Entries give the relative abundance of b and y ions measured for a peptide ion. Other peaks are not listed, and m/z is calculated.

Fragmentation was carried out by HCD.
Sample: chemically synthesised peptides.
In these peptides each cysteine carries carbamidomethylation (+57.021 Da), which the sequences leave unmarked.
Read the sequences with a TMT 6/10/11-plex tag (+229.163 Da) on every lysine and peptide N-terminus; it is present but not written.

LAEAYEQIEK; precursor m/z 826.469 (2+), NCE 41
Masse 343.254 Int. 84 b1
Masse 376.276 Int. 52 y1
Masse 414.291 Int. 53 b2
Masse 505.318 Int. 33 y2
Masse 543.334 Int. 100 b3
Masse 614.371 Int. 69 b4
Masse 618.402 Int. 15 y3
Masse 746.461 Int. 13 y4
Masse 777.434 Int. 30 b5
Masse 875.504 Int. 10 y5
Masse 906.477 Int. 39 b6
Masse 1034.536 Int. 25 b7
Masse 1038.567 Int. 5 y6
Masse 1109.604 Int. 5 y7
Masse 1147.620 Int. 4 b8
Masse 1238.647 Int. 4 y8
Masse 1276.662 Int. 2 b9
Masse 1309.684 Int. 2 y9

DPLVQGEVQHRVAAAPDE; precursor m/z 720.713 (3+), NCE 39
Masse 148.060 Int. 11 y1
Masse 263.087 Int. 25 y2
Masse 345.197 Int. 100 b1
Masse 360.140 Int. 49 y3
Masse 431.177 Int. 4 y4
Masse 442.250 Int. 26 b2
Masse 555.334 Int. 70 b3
Masse 654.402 Int. 32 b4
Masse 666.859 Int. 2 b10^2
Masse 744.910 Int. 7 b11^2
Masse 782.461 Int. 6 b5
Masse 794.444 Int. 3 b12^2
Masse 828.421 Int. 2 y8
Masse 829.962 Int. 8 b13^2
Masse 839.482 Int. 5 b6
Masse 865.481 Int. 9 b14^2
Masse 901.000 Int. 3 b15^2
Masse 965.480 Int. 4 y9
Masse 968.525 Int. 7 b7
Masse 1067.593 Int. 2 b8
Masse 1093.538 Int. 2 y10
Masse 1195.652 Int. 2 b9
Masse 1332.711 Int. 1 b10
Masse 1378.671 Int. 2 y13

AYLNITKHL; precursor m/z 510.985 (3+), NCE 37
Masse 132.102 Int. 2 y1
Masse 269.161 Int. 57 y2
Masse 301.207 Int. 19 b1
Masse 313.713 Int. 5 y3^2
Masse 364.237 Int. 10 y4^2
Masse 420.779 Int. 5 y5^2
Masse 464.271 Int. 61 b2
Masse 477.800 Int. 3 y6^2
Masse 534.342 Int. 2 y7^2
Masse 577.355 Int. 52 b3
Masse 615.874 Int. 2 y8^2
Masse 626.419 Int. 28 y3
Masse 631.897 Int. 79 b7^2
Masse 691.398 Int. 100 b4
Masse 700.427 Int. 4 b8^2
Masse 727.466 Int. 29 y4
Masse 804.482 Int. 14 b5
Masse 840.550 Int. 4 y5
Masse 905.529 Int. 7 b6
Masse 954.593 Int. 4 y6

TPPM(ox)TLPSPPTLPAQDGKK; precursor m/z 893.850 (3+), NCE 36
Masse 331.218 Int. 38 b1
Masse 376.276 Int. 12 y1
Masse 395.781 Int. 45 y3^2
Masse 428.271 Int. 2 b2
Masse 453.295 Int. 4 y4^2
Masse 517.324 Int. 5 y5^2
Masse 552.843 Int. 2 y6^2
Masse 601.369 Int. 65 y7^2
Masse 657.911 Int. 10 y8^2
Masse 672.359 Int. 7 b4
Masse 708.435 Int. 4 y9^2
Masse 733.534 Int. 2 y2
Masse 756.961 Int. 10 y10^2
Masse 773.406 Int. 18 b5
Masse 790.555 Int. 40 y3
Masse 805.488 Int. 100 y11^2
Masse 849.004 Int. 6 y12^2
Masse 886.491 Int. 33 b6
Masse 897.530 Int. 40 y13^2
Masse 905.582 Int. 13 y4
Masse 954.072 Int. 7 y14^2
Masse 1033.641 Int. 9 y5
Masse 1070.575 Int. 24 b8
Masse 1104.678 Int. 10 y6
Masse 1126.640 Int. 1 y17^2
Masse 1175.166 Int. 5 y18^2
Masse 1201.730 Int. 98 y7
Masse 1314.815 Int. 8 y8
Masse 1365.729 Int. 2 b11
Masse 1415.862 Int. 5 y9
Masse 1478.813 Int. 2 b12
Masse 1512.915 Int. 12 y10
Masse 1609.968 Int. 12 y11
Masse 1697.000 Int. 3 y12
Masse 1794.053 Int. 8 y13

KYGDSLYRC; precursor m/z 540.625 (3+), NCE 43
Masse 179.048 Int. 30 y1
Masse 294.218 Int. 13 b1^2
Masse 335.150 Int. 7 y2
Masse 375.749 Int. 4 b2^2
Masse 404.260 Int. 5 b3^2
Masse 461.774 Int. 100 b4^2
Masse 498.213 Int. 7 y3
Masse 505.290 Int. 57 b5^2
Masse 561.832 Int. 24 b6^2
Masse 587.428 Int. 3 b1
Masse 611.297 Int. 4 y4
Masse 643.363 Int. 10 b7^2
Masse 698.329 Int. 43 y5
Masse 813.356 Int. 3 y6
Masse 870.377 Int. 6 y7
Masse 922.540 Int. 3 b4
Masse 1009.572 Int. 2 b5
Masse 1033.441 Int. 8 y8